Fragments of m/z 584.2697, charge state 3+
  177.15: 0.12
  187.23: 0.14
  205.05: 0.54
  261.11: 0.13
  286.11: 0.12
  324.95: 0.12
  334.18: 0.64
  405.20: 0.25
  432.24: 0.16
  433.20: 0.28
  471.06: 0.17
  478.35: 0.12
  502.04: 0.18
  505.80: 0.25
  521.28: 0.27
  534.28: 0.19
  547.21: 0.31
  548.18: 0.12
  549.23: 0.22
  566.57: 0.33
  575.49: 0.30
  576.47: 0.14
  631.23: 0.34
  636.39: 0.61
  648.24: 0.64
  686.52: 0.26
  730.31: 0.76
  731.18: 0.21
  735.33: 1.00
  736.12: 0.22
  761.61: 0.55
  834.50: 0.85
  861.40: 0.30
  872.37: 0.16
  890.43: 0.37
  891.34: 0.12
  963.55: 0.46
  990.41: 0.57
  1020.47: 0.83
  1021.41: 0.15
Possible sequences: {"DRTEEVMELTDEQR": "99%"}
Modifications: none; Chemical formula: C69H115N21O30S; Calculated monoisotopic mass: 1749.7839 Da; Precursor error: +1.9 ppm; Explained intensity: 32%; Backbone bonds with an ion: 8 of 13; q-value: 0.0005; Protein's organism: Mus musculus; Precursor neutral mass: 1749.787 Da
Peak annotations: 432.24 = y(3), 547.21 = y(4), 648.24 = y(5), 890.43 = y(7), 187.23 = b(3)²⁺, 631.23 = b(5), 730.31 = b(6), 861.40 = b(7), 990.41 = b(8), 286.11 = y(2)-NH3, 872.37 = y(7)-H2O, 548.18 = y(4) M+1, 731.18 = b(6) M+1, 891.34 = y(7) M+1

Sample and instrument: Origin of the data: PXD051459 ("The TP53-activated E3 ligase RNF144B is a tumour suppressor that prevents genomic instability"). The biological source of the sample is Mus musculus. Sample conditions: material: oncogene-expressing (E1A, HRas G12V) mouse embryonic fibroblasts; genotype: control shRNA (Renilla); medium: DMEM with 10% FBS. Peptides were generated by digestion with trypsin. Acquisition details: instrument Orbitrap Eclipse, fragmentation HCD. Fragment tolerance: 0.5 m/z.